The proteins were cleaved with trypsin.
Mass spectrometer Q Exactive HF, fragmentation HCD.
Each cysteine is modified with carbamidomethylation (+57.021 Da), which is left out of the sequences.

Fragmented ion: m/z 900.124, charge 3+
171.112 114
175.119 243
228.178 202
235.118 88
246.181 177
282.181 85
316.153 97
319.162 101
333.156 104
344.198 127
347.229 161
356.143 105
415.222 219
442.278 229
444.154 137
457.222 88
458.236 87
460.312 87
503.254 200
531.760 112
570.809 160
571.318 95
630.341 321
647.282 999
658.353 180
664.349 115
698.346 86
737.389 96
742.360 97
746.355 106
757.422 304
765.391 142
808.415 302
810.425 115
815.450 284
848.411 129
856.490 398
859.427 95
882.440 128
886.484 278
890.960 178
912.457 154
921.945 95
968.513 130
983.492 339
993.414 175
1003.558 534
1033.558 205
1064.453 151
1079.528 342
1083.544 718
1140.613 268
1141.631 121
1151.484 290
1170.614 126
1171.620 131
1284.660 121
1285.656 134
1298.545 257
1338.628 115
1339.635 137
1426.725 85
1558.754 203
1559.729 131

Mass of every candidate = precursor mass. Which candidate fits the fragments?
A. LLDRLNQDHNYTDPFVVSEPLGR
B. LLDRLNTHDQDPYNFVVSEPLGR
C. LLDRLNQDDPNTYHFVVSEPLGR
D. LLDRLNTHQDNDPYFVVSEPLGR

Option C.

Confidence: 0.99
Peak identities: b_9 = 1083.544 | y_9 = 1003.558 | y_8 = 856.490 | y_7 = 757.422 | y_14 2+ = 808.415 | y_10 = 1140.613 | y_1 = 175.119 | y_4 = 442.278 | b_13 = 1558.754 | y_6 = 658.353 | y_10 2+ = 570.809 | b_8 = 968.513 | b_14 2+ = 848.411 | int VSE = 316.153 | y_5 = 571.318 | b_15 2+ = 921.945 | b_12 2+ = 698.346
Likely interfering peptide: VSLDVNHFAPEELTVK, charge 2, m/z 899.47; its peaks: y_2 = 246.181 | y_3 = 347.229 | b_4 = 415.222 | y_4 = 460.312 | b_7 = 765.391 | y_7 = 815.450 | y_8 = 886.484 | b_8 = 912.457 | b_9 = 983.492 | y_9 = 1033.558 | y_10 = 1170.614 | y_11 = 1284.660 | b_12 = 1338.628